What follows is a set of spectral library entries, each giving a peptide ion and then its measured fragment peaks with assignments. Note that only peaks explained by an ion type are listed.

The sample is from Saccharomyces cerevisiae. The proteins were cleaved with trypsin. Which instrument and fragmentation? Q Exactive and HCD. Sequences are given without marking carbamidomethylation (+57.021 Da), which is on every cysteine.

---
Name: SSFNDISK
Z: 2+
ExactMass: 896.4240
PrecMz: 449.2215
ms2:
  723.367: 49  # y6
  576.299: 40  # y5
  462.253: 15  # y4
  377.146: 15  # int(FND)
  347.230: 17  # y3
  234.145: 54  # y2
  175.072: 42  # b2
  147.113: 36  # y1
  147.077: 71  # a2
  129.102: 57  # y1-H2O
  120.081: 82  # immonium F
  88.040: 15  # immonium D
  86.097: 100  # immonium L/I
  84.081: 33  # immonium K-NH3
How sure: 0.99

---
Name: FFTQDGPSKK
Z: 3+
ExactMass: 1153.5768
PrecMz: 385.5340
ms2:
  631.343: 12  # y6
  516.315: 10  # y5
  504.261: 10  # y9^2
  495.257: 5  # y9-H2O^2
  459.296: 5  # y4
  430.728: 15  # y8^2
  421.721: 4  # y8-H2O^2
  371.692: 3  # y7-NH3^2
  295.145: 3  # b2
  267.150: 16  # a2
  258.661: 5  # y5^2
  230.150: 3  # y4^2
  230.114: 6  # int(TQ)
  147.113: 6  # y1
  130.086: 4  # y1-NH3
  129.102: 13  # y1-H2O
  120.081: 100  # immonium F
  101.072: 4  # immonium Q
  84.082: 12  # immonium K-NH3
  84.045: 7  # immonium Q-NH3
How sure: 0.99

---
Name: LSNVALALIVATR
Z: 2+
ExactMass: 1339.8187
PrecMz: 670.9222
ms2:
  1026.660: 16  # y10
  927.598: 100  # y9
  856.564: 76  # y8
  743.476: 70  # y7
  559.356: 22  # y5
  485.273: 10  # b5
  446.273: 18  # y4
  414.234: 18  # b4
  386.240: 14  # a4
  315.166: 40  # b3
  301.150: 11  # int(SNV)
  297.156: 17  # b3-H2O
  201.125: 12  # b2
  183.113: 15  # b2-H2O
  175.119: 22  # y1
  173.129: 11  # a2
  173.092: 12  # int(AT)
  171.113: 16  # int(VA)
  145.097: 14  # int(AT-CO)
  143.118: 21  # int(VA-CO)
How sure: 0.90

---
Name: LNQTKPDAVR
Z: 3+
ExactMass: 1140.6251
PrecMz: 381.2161
ms2:
  786.447: 7  # y7
  685.404: 7  # y6
  557.305: 45  # y5
  514.778: 17  # y9^2
  506.266: 15  # y9-NH3^2
  449.247: 18  # y8-NH3^2
  448.753: 13  # y8-H2O^2
  345.224: 12  # y3
  279.156: 6  # y5^2
  243.109: 8  # int(NQ)
  230.150: 5  # int(TK)
  228.135: 7  # b2
  175.119: 16  # y1
  101.072: 10  # immonium Q
  88.040: 5  # immonium D
  87.056: 8  # immonium N
  86.097: 100  # immonium L/I
  84.082: 23  # immonium K-NH3
  84.045: 10  # immonium Q-NH3
How sure: 0.99

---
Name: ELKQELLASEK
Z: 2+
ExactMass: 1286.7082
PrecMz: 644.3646
ms2:
  1045.588: 12  # y9
  917.495: 33  # y8
  789.433: 19  # y7
  635.358: 100  # precursor-H2O^2
  579.839: 8  # y10^2
  547.308: 12  # y5
  523.299: 43  # y9^2
  481.280: 9  # b4-H2O
  434.226: 14  # y4
  363.189: 9  # y3
  258.144: 9  # y2-H2O
  243.135: 7  # b2
  215.139: 8  # a2
  147.113: 21  # y1
  130.087: 7  # y1-NH3
  129.103: 88  # y1-H2O
  102.056: 14  # a1
  101.072: 9  # immonium Q
How sure: 0.99